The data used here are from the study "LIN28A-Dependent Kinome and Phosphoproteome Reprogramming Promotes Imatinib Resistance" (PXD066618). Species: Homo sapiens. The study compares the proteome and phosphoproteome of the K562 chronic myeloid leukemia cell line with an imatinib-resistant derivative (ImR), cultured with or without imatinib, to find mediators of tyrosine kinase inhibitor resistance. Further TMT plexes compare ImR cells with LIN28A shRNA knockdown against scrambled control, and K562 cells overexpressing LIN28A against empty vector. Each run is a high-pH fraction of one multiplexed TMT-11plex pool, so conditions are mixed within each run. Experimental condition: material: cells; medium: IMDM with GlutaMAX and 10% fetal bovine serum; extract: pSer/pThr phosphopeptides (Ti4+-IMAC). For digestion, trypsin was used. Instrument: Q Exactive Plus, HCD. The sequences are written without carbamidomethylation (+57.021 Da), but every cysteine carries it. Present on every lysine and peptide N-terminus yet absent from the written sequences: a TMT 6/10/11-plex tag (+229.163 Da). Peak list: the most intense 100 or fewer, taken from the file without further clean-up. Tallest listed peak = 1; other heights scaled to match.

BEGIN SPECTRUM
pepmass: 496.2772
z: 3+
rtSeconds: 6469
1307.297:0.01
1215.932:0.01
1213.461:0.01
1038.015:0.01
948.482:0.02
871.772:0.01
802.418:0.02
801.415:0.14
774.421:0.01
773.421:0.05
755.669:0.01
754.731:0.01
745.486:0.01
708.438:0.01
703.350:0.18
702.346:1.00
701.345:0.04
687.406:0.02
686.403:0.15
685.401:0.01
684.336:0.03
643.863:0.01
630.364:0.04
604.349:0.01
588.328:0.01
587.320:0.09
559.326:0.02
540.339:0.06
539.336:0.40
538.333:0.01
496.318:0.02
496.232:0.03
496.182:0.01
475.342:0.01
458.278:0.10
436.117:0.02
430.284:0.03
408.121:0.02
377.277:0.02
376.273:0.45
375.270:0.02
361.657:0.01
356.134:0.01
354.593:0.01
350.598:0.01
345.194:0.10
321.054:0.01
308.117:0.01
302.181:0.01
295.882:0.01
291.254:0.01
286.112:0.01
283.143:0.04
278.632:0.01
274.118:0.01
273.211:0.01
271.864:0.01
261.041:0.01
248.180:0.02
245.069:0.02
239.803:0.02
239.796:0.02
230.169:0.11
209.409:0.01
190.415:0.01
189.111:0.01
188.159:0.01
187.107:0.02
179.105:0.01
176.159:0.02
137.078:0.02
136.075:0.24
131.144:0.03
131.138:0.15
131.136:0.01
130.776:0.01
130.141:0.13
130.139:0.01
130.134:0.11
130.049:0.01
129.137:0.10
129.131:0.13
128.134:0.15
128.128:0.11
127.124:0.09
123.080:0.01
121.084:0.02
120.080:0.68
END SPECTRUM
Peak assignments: 120.080 (imm(F)) | 121.084 (imm(F) iso1) | 127.124 (reporter ion) | 128.128 (reporter ion) | 128.134 (reporter ion) | 129.131 (reporter ion) | 129.137 (reporter ion) | 130.134 (reporter ion) | 130.139 (reporter ion) | 130.141 (reporter ion) | 131.136 (reporter ion) | 131.138 (reporter ion) | 131.144 (reporter ion) | 136.075 (imm(Y)) | 137.078 (imm(Y) iso1) | 230.169 (whole tag) | 345.194 (b1) | 376.273 (y1) | 377.277 (y1 iso1) | 430.284 (a2) | 458.278 (b2) | 539.336 (y2) | 540.339 (y2 iso1) | 559.326 (a3) | 587.320 (b3) | 588.328 (b3 iso1) | 684.336 (b4-H2O) | 686.403 (y3) | 687.406 (y3 iso1) | 702.346 (b4) | 703.350 (b4 iso1) | 773.421 (a5) | 774.421 (a5 iso1) | 801.415 (b5) | 802.418 (b5 iso1) | 948.482 (b6)
Candidate peptides:
1. DIEDVFYK | very strong
Precursor error: -1.6 ppm
Matched intensity: 86%
Protein match: Serine/arginine-rich splicing factor 1 (SRSF1, Q07955)
Protein's organism: Homo sapiens
Observed mass: 1485.810 Da
Residues the ladder does not order: none